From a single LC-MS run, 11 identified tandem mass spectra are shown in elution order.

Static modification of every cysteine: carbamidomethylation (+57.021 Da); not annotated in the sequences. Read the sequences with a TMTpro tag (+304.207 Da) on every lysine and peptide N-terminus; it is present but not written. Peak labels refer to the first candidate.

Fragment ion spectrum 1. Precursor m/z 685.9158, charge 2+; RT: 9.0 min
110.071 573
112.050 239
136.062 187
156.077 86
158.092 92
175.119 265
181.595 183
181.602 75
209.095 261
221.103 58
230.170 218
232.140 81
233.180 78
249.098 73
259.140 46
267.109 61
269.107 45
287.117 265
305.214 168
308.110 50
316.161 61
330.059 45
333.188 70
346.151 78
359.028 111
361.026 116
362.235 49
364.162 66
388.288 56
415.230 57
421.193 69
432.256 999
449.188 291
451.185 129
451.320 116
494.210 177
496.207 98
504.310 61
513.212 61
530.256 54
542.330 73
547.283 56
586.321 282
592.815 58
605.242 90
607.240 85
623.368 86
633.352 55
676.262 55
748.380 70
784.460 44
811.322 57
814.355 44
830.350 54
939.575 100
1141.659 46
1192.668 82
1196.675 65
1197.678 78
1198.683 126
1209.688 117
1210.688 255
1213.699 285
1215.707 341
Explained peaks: 432.256 y4 | 175.119 y1 | 305.214 whole tag | 939.575 b3 | 158.092 y1-NH3 | 333.188 y3 | 316.161 y3-NH3 | 415.230 y4-NH3 | 547.283 y5 | 530.256 y5-NH3 | 259.140 y2-NH3
Matches:
1. KSDVGTR [probable]
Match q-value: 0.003
Probably co-isolated: GAAEDGDK/2 at m/z 685.87, with 451.320 y1 | 504.310 b3 | 623.368 y3 | 633.352 b4 | 748.380 b5

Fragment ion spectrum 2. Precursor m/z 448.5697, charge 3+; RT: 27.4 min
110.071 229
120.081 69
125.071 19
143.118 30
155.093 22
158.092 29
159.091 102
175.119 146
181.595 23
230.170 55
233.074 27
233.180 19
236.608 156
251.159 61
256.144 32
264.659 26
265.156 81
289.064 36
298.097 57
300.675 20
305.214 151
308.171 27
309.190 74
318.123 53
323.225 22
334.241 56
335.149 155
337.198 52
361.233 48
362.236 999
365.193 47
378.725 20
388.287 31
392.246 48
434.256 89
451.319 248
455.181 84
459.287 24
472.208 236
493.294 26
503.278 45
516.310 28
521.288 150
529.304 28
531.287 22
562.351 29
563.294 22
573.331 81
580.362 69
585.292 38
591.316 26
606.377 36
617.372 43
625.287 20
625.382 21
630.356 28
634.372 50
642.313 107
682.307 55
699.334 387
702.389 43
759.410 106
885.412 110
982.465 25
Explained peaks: 362.236 b1 | 699.334 y6 | 472.208 y3 | 110.071 imm(H) | 236.608 y3^2 | 335.149 y2 | 305.214 whole tag | 175.119 y1 | 885.412 y7 | 642.313 y5 | 759.410 b5 | 159.091 imm(W) | 455.181 y3-NH3 | 298.097 HC internal | 334.241 a1 | 682.307 y6-NH3 | 318.123 y2-NH3 | 365.193 GGIH internal | 617.372 a3 | 702.389 b4 | 585.292 y4 | 158.092 y1-NH3 | 308.171 GIH internal | 982.465 y8 | 459.287 b2 | 625.287 y5-NH3
Matches:
1. GPWGGIHCR [confident]
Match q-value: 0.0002

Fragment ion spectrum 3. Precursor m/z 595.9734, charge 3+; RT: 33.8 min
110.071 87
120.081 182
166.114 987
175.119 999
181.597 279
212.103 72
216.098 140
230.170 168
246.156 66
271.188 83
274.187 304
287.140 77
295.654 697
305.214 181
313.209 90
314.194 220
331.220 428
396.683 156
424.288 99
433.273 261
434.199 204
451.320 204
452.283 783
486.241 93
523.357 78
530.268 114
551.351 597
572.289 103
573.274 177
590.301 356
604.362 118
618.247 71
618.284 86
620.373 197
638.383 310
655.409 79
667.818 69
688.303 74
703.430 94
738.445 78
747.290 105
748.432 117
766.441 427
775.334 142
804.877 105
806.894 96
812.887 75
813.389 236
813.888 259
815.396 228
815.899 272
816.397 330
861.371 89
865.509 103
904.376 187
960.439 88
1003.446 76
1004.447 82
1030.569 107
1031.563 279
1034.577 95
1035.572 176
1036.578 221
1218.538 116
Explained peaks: 175.119 y1 | 166.114 y2^2 | 452.283 b1 | 295.654 y5^2 | 551.351 b2 | 331.220 y2 | 766.441 b4 | 590.301 y5 | 638.383 b3 | 314.194 y2-NH3 | 620.373 b3-H2O | 904.376 y8-NH3 | 120.081 imm(F) | 305.214 whole tag | 573.274 y5-NH3 | 396.683 y7^2 | 775.334 y7-NH3 | 216.098 SQ internal | 748.432 b4-H2O | 1218.538 y11-NH3 | 865.509 b5 | 572.289 y5-H2O | 424.288 a1 | 486.241 y4-NH3 | 313.209 y2-H2O | 618.284 y11^2 | 1004.447 y9-NH3 isotope | 738.445 a4 | 523.357 a2 | 287.140 y5-NH3^2 | 1003.446 y9-NH3 | 688.303 y6-NH3 | 667.818 y12^2
Matches:
1. FVSQVESDSGDRR [confident]
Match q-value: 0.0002

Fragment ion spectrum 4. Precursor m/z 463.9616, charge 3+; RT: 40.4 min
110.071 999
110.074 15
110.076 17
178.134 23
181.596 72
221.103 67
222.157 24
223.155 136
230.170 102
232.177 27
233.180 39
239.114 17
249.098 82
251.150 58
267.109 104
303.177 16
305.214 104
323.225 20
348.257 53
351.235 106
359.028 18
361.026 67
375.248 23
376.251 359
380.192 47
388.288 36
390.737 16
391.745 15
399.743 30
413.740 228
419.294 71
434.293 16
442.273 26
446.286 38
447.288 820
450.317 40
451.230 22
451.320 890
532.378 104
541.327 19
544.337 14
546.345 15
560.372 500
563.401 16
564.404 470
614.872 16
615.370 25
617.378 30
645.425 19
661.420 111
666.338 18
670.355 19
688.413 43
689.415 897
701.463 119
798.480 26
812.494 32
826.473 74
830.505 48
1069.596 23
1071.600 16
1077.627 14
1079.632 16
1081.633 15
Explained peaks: 110.071 imm(H) | 689.415 b4 | 451.320 y1 | 447.288 b2 | 560.372 b3 | 564.404 y2 | 376.251 b1 | 413.740 b5^2 | 223.155 HI-CO internal | 701.463 y3 | 661.420 a4 | 351.235 y3^2 | 267.109 EH internal | 532.378 a3 | 305.214 whole tag | 249.098 EH-H2O internal | 826.473 b5 | 419.294 a2 | 251.150 HI internal | 348.257 a1 | 830.505 y4 | 380.192 IEH internal | 812.494 y4-H2O | 798.480 a5 | 451.230 AIEH internal | 239.114 EH-CO internal | 434.293 y1-NH3
Matches:
1. AAIEHIK [confident]
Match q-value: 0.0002

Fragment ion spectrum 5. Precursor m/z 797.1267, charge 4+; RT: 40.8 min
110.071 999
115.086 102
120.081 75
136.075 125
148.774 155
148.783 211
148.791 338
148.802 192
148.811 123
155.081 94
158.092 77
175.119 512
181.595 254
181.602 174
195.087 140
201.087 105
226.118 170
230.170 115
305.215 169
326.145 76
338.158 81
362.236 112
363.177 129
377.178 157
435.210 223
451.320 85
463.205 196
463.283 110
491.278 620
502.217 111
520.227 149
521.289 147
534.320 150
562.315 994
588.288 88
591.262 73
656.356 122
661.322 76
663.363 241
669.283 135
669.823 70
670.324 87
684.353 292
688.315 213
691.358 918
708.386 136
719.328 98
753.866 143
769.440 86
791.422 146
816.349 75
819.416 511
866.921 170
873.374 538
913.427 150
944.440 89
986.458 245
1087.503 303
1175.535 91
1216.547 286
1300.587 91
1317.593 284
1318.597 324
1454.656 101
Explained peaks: 110.071 imm(H) | 562.315 b3 | 691.358 b4 | 491.278 b2 | 873.374 y7 | 175.119 y1 | 819.416 b5 | 1318.597 y11 isotope | 1087.503 y9 | 1216.547 y10 | 1317.593 y11 | 986.458 y8 | 663.363 a4 | 463.205 PGGGGH internal | 226.118 QP internal | 305.215 whole tag | 377.178 y3 | 534.320 a3 | 791.422 a5 | 753.866 b14^2 | 195.087 GH internal | 669.283 y5 | 363.177 PQH internal | 136.075 imm(Y) | 362.236 b1 | 463.283 a2 | 201.087 EA internal | 1454.656 y12 | 719.328 y20^3 | 155.081 PG internal | 1175.535 y23-NH3^2 | 670.324 b12^2 isotope | 158.092 y1-NH3 | 326.145 PGGGG internal | 816.349 y6 | 120.081 imm(F) | 669.823 b12^2
Matches:
1. GEAEQPGGGGHGPAPQHTETLGFYESDR [confident]
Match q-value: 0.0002

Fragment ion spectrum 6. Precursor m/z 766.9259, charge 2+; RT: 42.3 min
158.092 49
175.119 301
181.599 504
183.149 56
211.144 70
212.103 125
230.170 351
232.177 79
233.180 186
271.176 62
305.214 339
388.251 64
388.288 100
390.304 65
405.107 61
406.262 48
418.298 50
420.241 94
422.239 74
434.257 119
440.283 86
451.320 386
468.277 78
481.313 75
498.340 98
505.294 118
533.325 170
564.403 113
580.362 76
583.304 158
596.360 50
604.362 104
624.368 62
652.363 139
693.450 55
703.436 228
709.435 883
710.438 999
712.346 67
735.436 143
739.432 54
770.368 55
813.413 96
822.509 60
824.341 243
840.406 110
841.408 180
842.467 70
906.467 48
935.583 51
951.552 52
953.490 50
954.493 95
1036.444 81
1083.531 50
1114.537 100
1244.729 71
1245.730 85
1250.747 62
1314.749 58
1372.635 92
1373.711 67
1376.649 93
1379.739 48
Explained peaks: 451.320 y1 | 305.214 whole tag | 583.304 b2 | 840.406 b5 | 440.283 a1 | 468.277 b1 | 580.362 y2 | 712.346 b3 | 693.450 y3 | 953.490 b6
Matches:
1. YDEGAIEK [probable]
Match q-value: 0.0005

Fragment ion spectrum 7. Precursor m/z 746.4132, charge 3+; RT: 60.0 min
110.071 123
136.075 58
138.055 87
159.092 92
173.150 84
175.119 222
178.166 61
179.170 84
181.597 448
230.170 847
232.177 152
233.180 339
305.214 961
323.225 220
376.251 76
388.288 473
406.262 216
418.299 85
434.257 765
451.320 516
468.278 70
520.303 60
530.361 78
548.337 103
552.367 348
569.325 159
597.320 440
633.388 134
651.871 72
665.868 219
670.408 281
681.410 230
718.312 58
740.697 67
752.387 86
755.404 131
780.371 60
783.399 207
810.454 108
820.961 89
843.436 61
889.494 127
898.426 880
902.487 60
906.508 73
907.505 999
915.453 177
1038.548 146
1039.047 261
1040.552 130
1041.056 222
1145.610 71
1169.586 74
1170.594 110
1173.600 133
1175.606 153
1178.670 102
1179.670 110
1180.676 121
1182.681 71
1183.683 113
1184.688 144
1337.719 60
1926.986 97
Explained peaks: 907.505 y5 | 305.214 whole tag | 898.426 b4 | 434.257 b1 | 451.320 y1 | 597.320 b2 | 552.367 y2 | 670.408 y6^2 | 681.410 y3 | 665.868 b5^2 | 406.262 a1 | 783.399 b3 | 569.325 a2 | 755.404 a3 | 889.494 y5-H2O | 810.454 y4 | 548.337 DK internal | 159.092 imm(W) | 820.961 y8^2 | 530.361 KP internal | 843.436 b8^2 | 902.487 y9^2 | 136.075 imm(Y)
Matches:
1. EYWDKPEETK [confident]
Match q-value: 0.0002

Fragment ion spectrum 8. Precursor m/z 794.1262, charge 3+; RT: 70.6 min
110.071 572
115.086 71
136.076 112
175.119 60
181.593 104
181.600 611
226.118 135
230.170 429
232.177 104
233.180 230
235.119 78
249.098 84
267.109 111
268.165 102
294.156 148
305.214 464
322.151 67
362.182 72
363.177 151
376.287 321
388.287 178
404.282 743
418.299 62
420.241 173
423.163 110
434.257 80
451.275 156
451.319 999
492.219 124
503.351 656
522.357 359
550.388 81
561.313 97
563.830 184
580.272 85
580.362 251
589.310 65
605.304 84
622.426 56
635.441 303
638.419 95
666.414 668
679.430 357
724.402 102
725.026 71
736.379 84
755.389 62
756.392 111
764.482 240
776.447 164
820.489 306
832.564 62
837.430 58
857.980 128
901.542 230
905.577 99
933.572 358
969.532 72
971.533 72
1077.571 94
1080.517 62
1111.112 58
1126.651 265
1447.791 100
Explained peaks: 451.319 y1 | 404.282 b1 | 666.414 b3 | 503.351 b2 | 110.071 imm(H) | 305.214 whole tag | 522.357 y2 | 933.572 b6 | 376.287 a1 | 820.489 b5 | 635.441 y3 | 1126.651 y7 | 764.482 y4 | 901.542 y5 | 563.830 y7^2 | 451.275 y5^2 | 363.177 HPQ internal | 226.118 PQ internal | 857.980 y13^2 | 492.219 PQHE internal | 136.076 imm(Y) | 267.109 HE internal | 268.165 PGL internal | 724.402 y10^2 | 1447.791 y10 | 905.577 a6 | 638.419 a3 | 605.304 PQHEL internal | 249.098 HE-H2O internal | 235.119 HP internal | 322.151 PSH internal | 589.310 PGLPSH internal
Matches:
1. VVYPGLPSHPQHELAK [confident]
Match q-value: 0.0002

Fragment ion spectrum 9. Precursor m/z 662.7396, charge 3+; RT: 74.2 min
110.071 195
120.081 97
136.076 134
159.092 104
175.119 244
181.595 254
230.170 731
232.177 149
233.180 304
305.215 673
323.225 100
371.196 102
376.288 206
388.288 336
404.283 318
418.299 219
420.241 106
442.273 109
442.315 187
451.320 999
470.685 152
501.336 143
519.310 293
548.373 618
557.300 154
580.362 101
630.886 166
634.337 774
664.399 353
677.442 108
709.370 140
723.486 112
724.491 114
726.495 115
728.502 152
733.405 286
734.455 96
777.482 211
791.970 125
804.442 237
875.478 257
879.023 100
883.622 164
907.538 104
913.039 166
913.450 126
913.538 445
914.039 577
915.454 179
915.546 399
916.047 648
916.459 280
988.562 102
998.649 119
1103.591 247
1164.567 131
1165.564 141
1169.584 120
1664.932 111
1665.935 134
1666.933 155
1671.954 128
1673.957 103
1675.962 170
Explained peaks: 451.320 y1 | 634.337 b3 | 305.215 whole tag | 404.283 b1 | 519.310 b2 | 733.405 b4 | 875.478 b6 | 1103.591 b8 | 804.442 b5 | 376.288 a1 | 442.315 y2^2 | 883.622 y2 | 791.970 y9^2 | 998.649 y3 | 988.562 b7 | 734.455 y8^2
Matches:
1. VDDVAALDKK [confident]
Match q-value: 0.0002

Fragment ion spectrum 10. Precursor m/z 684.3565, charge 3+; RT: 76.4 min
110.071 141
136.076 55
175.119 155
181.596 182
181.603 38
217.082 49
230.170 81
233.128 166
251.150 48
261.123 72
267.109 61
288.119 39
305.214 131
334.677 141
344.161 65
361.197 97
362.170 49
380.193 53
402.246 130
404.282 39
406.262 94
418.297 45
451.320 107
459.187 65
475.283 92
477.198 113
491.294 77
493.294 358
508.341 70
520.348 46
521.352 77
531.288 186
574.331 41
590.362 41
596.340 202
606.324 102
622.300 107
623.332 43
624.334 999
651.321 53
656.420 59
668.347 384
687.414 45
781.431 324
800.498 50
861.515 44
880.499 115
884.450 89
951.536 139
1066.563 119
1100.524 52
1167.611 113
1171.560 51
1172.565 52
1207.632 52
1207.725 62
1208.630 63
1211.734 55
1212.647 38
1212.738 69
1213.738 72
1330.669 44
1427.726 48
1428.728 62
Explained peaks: 624.334 b3 | 668.347 y5 | 493.294 b2 | 781.431 y6 | 596.340 a3 | 531.288 y4 | 233.128 PY-CO internal | 175.119 y1 | 334.677 y5^2 | 110.071 imm(H) | 951.536 y8 | 305.214 whole tag | 402.246 y3 | 1066.563 y9 | 880.499 y7 | 1167.611 y10 | 477.198 PYTD internal | 606.324 b3-H2O | 406.262 b1 | 475.283 b2-H2O | 884.450 b5 | 261.123 PY internal | 344.161 PYT-H2O internal | 1428.728 y12 isotope | 267.109 HE internal | 136.076 imm(Y) | 380.193 IHE internal | 651.321 y5-NH3 | 1172.565 b8 isotope | 1100.524 b7 | 1171.560 b8 | 217.082 TD internal | 362.170 PYT internal | 1427.726 y12 | 251.150 IH internal | 1330.669 y11 | 288.119 TDA internal
Matches:
1. TSMPYTDAVIHEVQR [confident]
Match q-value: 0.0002

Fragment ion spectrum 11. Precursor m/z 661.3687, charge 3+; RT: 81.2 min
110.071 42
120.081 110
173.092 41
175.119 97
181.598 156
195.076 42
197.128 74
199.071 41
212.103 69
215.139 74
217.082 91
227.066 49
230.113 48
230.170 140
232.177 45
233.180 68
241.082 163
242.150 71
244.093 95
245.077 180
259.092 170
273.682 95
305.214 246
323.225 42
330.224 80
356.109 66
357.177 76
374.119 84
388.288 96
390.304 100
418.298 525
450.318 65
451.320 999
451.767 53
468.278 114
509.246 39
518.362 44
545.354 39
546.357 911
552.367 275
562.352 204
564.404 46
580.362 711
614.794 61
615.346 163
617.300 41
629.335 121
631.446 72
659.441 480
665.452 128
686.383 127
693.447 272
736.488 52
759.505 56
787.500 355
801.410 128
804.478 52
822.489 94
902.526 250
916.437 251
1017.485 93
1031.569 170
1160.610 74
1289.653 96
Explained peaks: 451.320 y1 | 546.357 b2 | 580.362 y2 | 418.298 b1 | 659.441 b3 | 787.500 b4 | 693.447 y3 | 902.526 b5 | 305.214 whole tag | 562.352 y2-H2O | 245.077 DE internal | 259.092 EE internal | 1031.569 b6 | 241.082 EE-H2O internal | 390.304 a1 | 1289.653 b8 | 244.093 QD internal | 822.489 y4 | 217.082 DE-CO internal | 374.119 DEE internal | 357.177 LQD internal | 1160.610 b7 | 631.446 a3 | 242.150 QL internal | 356.109 DEE-H2O internal | 759.505 a4 | 804.478 y4-H2O | 227.066 DE-H2O internal | 518.362 a2
Matches:
1. IQLQDEEELEK [confident]
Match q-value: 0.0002

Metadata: The sample derives from Mus musculus. The sample: material: liver; mixed channels: liver from 8 mouse strains (129S1/SvImJ, A/J, C57BL/6J, CAST/EiJ, NOD/ShiLtJ, NZO/HlLtJ, PWK/PhJ, WSB/EiJ). Proteins were cut into peptides with trypsin. Precursors were fragmented using HCD; instrument: Orbitrap Eclipse.